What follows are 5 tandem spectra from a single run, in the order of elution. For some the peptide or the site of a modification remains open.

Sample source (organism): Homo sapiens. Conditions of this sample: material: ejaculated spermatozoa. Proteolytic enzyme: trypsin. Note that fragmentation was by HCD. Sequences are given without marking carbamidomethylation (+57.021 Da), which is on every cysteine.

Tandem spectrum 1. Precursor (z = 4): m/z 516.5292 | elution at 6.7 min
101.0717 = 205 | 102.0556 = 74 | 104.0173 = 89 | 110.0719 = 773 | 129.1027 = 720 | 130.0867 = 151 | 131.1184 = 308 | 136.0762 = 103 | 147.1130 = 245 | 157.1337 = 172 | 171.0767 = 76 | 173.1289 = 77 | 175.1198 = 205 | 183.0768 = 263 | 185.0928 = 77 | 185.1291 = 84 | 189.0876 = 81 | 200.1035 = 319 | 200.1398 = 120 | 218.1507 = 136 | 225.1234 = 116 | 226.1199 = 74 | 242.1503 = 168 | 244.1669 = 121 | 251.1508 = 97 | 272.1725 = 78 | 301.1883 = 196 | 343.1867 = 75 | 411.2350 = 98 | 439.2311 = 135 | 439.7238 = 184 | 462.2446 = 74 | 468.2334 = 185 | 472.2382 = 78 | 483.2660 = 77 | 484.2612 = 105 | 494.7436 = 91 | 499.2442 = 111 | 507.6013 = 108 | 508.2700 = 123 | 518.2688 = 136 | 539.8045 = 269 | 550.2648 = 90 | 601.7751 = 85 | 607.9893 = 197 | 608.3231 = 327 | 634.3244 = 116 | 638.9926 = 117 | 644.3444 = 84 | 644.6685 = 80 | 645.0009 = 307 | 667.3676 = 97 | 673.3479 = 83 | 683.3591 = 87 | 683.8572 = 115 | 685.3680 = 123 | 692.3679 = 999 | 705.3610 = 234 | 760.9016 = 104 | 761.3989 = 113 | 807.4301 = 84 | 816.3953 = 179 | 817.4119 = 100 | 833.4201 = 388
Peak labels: 101.0717 immonium Q; 110.0719 immonium H; 129.1027 y1-H2O; 130.0867 y1-NH3; 147.1130 y1; 225.1234 b2-NH3; 242.1503 b2; 244.1669 y2; 301.1883 y3; 439.2311 int TSLH; 462.2446 b12³⁺; 484.2612 b9-H2O²⁺; 507.6013 y13³⁺; 607.9893 y16³⁺; 608.3231 y10²⁺; 683.3591 y12-H2O²⁺; 683.8572 b12-H2O²⁺; 692.3679 y12²⁺; 760.9016 y13²⁺; 761.3989 y13²⁺ iso1
Call: LQTSLHPAHQDRLQHGPK (confidence 0.90)
Precursor mass error: +2.7 ppm
Matched intensity: 46%
Cleavages seen: 8 of 17
Organism: Homo sapiens

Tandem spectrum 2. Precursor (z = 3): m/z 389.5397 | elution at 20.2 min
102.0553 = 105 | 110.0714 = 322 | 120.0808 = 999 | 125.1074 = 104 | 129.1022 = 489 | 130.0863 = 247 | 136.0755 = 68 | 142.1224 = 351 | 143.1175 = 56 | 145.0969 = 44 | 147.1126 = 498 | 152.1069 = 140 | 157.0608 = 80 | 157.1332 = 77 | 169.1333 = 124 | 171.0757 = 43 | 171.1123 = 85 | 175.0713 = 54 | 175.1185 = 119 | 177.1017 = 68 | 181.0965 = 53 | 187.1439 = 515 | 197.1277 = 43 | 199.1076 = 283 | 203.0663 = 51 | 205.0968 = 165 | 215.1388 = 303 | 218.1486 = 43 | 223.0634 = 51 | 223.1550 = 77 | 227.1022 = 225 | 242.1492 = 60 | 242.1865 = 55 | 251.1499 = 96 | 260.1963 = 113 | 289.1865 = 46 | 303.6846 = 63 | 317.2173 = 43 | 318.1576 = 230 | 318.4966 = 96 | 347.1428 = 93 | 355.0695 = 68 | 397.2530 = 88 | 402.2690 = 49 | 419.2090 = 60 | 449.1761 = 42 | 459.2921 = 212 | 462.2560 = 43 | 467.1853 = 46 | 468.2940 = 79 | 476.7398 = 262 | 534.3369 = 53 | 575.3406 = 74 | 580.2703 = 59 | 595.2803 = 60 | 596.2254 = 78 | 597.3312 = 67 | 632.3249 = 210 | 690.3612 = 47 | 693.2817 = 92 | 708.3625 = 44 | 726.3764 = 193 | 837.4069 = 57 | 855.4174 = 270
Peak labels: 102.0553 immonium E; 110.0714 immonium H; 129.1022 y1-H2O; 130.0863 y1-NH3; 147.1126 y1; 187.1439 a2; 197.1277 b2-H2O; 215.1388 b2; 242.1865 y2-H2O; 260.1963 y2; 397.2530 y3; 419.2090 y7-H2O²⁺; 467.1853 int EEAH; 468.2940 y4; 476.7398 y8²⁺; 597.3312 y5; 693.2817 int PEEEAH; 708.3625 y6-H2O; 726.3764 y6; 837.4069 y7-H2O; 855.4174 y7
Call: LTPEEEAHLK (confidence 0.99)
Precursor mass error: -0.5 ppm
Matched intensity: 44%
Cleavages seen: 8 of 9
Organism: Homo sapiens

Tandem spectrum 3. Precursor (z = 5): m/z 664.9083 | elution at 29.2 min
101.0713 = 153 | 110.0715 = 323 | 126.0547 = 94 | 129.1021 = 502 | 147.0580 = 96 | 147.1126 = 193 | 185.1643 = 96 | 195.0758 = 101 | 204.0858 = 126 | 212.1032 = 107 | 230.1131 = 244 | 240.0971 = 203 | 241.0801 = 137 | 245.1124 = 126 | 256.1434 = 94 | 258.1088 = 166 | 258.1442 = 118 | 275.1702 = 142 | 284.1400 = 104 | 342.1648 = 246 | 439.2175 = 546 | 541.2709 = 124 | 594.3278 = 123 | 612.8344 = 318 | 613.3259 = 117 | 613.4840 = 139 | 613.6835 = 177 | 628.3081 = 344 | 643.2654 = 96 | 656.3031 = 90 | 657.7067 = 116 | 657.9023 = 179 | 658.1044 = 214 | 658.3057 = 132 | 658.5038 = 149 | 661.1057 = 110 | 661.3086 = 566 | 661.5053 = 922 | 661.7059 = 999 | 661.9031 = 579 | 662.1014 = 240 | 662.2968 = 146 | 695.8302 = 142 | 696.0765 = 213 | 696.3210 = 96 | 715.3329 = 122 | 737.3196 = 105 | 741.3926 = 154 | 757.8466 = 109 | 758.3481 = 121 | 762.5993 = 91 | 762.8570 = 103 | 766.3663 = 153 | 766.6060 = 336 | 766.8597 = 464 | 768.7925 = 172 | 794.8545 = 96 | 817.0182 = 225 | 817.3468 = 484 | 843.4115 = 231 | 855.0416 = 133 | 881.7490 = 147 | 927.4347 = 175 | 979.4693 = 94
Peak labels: 101.0713 a1; 110.0715 immonium H; 129.1021 y1-H2O; 147.1126 y1; 230.1131 a2; 240.0971 b2-H2O; 241.0801 b2-NH3; 258.1088 b2; 258.1442 y2-NH3; 275.1702 y2; 541.2709 y4; 628.3081 y5; 661.3086 precursor-H2O⁵⁺; 661.5053 precursor-NH3⁵⁺; 661.7059 precursor-NH3⁵⁺ iso1; 661.9031 precursor-NH3⁵⁺ iso2; 662.1014 precursor-NH3⁵⁺ iso3; 696.3210 y18³⁺; 715.3329 y19³⁺; 741.3926 y6; 843.4115 y14²⁺; 881.7490 y24³⁺; 927.4347 b25³⁺; 979.4693 y17²⁺
Call: QEPWHGENAKGESGQSTN[+0.9840]REQDLLSHEQK (confidence 0.45) or QEPWHGENAKGESGQSTNREQ[+0.9840]DLLSHEQK (confidence 0.40)
The fragments leave the site open.
Organism: Homo sapiens

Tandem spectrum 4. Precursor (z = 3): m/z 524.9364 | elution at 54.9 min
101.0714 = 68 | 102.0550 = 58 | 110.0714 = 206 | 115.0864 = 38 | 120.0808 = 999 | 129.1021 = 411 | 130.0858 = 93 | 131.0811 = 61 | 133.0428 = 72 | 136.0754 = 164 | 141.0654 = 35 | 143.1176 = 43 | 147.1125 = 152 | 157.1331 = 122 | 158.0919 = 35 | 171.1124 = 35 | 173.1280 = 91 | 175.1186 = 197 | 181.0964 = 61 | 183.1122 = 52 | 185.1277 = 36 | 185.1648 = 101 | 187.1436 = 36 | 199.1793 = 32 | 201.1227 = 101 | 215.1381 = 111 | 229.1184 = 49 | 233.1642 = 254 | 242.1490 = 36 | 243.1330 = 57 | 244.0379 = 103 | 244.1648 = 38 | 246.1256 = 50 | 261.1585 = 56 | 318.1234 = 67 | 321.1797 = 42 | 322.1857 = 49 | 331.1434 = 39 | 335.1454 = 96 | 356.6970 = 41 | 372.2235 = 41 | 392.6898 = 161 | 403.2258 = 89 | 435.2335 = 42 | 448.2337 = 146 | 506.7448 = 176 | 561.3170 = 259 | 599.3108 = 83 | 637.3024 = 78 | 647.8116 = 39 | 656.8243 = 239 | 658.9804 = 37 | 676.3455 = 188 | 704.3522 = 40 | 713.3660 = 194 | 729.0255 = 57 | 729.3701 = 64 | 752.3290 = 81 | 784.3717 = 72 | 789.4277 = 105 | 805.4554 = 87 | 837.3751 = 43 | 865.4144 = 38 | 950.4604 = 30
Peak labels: 110.0714 immonium H; 120.0808 immonium F; 133.0428 immonium C(cam); 158.0919 y1-NH3; 175.1186 y1; 201.1227 int LN[+0.9840]-CO; 229.1184 int LN[+0.9840]; 233.1642 a2; 261.1585 b2; 318.1234 y2-NH3; 335.1454 y2; 392.6898 b6²⁺; 448.2337 y3; 506.7448 b8²⁺; 561.3170 y4; 599.3108 y9²⁺; 656.8243 y10²⁺; 676.3455 y5; 713.3660 y11²⁺; 784.3717 b6; 789.4277 y6
Call: FLN[+0.9840]RHDLDLICR (confidence 0.99)
Precursor mass error: -0.3 ppm
Matched intensity: 55%
Cleavages seen: 9 of 11
Organism: Homo sapiens

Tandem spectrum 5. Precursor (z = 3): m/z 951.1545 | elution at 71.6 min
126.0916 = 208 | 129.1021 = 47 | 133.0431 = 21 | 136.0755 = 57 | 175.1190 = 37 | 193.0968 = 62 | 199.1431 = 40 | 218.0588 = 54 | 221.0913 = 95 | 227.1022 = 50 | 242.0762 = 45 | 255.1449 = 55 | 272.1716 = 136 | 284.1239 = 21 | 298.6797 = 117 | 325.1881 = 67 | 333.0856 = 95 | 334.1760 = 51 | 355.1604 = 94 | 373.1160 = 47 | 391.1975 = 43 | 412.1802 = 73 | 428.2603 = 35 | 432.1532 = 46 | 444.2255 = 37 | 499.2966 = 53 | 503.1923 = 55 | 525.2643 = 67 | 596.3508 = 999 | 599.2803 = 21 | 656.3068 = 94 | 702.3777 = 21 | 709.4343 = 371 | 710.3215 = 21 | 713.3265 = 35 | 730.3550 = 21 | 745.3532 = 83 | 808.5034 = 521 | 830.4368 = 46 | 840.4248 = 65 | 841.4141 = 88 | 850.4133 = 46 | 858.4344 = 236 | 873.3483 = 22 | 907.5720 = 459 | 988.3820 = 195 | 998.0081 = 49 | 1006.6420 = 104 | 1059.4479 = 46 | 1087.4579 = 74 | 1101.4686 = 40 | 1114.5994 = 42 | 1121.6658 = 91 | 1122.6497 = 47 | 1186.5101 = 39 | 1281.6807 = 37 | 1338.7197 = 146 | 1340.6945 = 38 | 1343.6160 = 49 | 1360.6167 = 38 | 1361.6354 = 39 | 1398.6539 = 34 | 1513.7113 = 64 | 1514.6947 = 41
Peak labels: 126.0916 immonium K(ac)-NH3; 133.0431 immonium C(cam); 136.0755 immonium Y; 175.1190 y1; 193.0968 a2; 199.1431 int VV; 218.0588 int GC; 221.0913 b2; 227.1022 int PE; 255.1449 y2-NH3; 272.1716 y2; 284.1239 int GPE; 298.6797 y6²⁺; 325.1881 int PAGV; 333.0856 int GCD; 334.1760 b3; 355.1604 int PEQ; 373.1160 int PDC; 391.1975 b4; 412.1802 int GPEQ; 428.2603 y4; 432.1532 int GCDV; 444.2255 int CLK[+42.0106]; 499.2966 y5; 503.1923 int K[+42.0106]GCD; 596.3508 y6; 599.2803 b6-H2O; 656.3068 int PDCLK[+42.0106]; 709.4343 y7; 713.3265 int PDCLK[+42.0106]G; 745.3532 b7; 808.5034 y8; 830.4368 a8; 840.4248 b8-H2O; 841.4141 b8-NH3; 858.4344 b8; 907.5720 y9; 1006.6420 y10; 1121.6658 y11; 1338.7197 y13
Call: GYLGPEQLPDCLK[+42.0106]GCDVVVIPAGVPR (confidence 0.99)
Precursor mass error: +0.3 ppm
Matched intensity: 81%
Cleavages seen: 16 of 25
Organism: Homo sapiens